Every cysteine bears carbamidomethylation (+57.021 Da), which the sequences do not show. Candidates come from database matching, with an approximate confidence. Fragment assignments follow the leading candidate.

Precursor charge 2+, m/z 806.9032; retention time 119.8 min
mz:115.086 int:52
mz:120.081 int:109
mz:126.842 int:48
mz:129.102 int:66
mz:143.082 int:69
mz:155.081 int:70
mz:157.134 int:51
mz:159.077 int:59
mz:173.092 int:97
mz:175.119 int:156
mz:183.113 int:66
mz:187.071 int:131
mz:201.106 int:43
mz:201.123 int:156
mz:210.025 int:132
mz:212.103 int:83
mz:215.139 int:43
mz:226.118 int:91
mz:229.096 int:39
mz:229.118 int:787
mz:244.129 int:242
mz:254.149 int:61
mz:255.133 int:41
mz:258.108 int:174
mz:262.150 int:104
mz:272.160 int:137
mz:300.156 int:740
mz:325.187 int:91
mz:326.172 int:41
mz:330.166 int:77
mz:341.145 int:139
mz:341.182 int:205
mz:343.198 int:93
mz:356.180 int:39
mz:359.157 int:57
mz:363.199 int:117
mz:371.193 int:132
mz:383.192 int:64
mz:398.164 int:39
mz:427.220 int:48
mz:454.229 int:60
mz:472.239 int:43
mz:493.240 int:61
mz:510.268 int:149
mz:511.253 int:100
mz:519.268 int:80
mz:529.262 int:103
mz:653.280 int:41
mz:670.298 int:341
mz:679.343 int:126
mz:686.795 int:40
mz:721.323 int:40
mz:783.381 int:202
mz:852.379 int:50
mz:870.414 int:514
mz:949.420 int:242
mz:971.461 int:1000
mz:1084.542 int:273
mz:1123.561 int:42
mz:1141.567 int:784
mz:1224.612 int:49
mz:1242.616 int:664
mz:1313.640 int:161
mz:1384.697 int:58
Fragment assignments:
175.12: y1 +R
262.15: y2 +S
363.20: y3 +T
510.27: y4 +F
670.30: y5 +C
783.38: y6 +L
870.41: y7 +S
971.46: y8 +T
1084.54: y9 +L
1141.57: y10 +G
1242.62: y11 +T
1313.64: y12 +A
1384.70: y13 +A
229.12: b2 +LD
300.16: b3 +A
371.19: b4 +A
472.24: b5 +T
529.26: b6 +G
493.24: y4-NH3
1123.56: y10-H2O
1224.61: y11-H2O
454.23: b5-H2O
511.25: b6-H2O
201.12: a2
272.16: a3
343.20: a4
115.09: internal AA-CO
143.08: internal AA
155.08: internal AT-H2O
159.08: internal TG
173.09: internal AT
187.07: internal DA
215.14: internal LT
226.12: internal AAT-H2O
244.13: internal AAT
258.11: internal DAA
359.16: internal DAAT
120.08: imm(F)
Assignment: LDAATGLTSLCFTSR
Est. probability: 99%
Close rivals: none
Calculated mass: 1611.7927 Da; Precursor mass error: -0.5 ppm; Share of listed intensity explained: 80%; Backbone bonds with an ion: 13 of 14; Protein: Dead/DEAH box helicase-like protein (LtaPh_0908600, A0A640KF27); Protein positions: 212-226; Precursor neutral mass: 1611.792 Da; Residues whose order the peaks leave open: L1-D2

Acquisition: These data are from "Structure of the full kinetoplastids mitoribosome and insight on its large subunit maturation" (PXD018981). Species in the dataset: Leishmania tarentolae and Trypanosoma cruzi cruzi. The digest was prepared with trypsin. Acquisition: HCD on Q Exactive.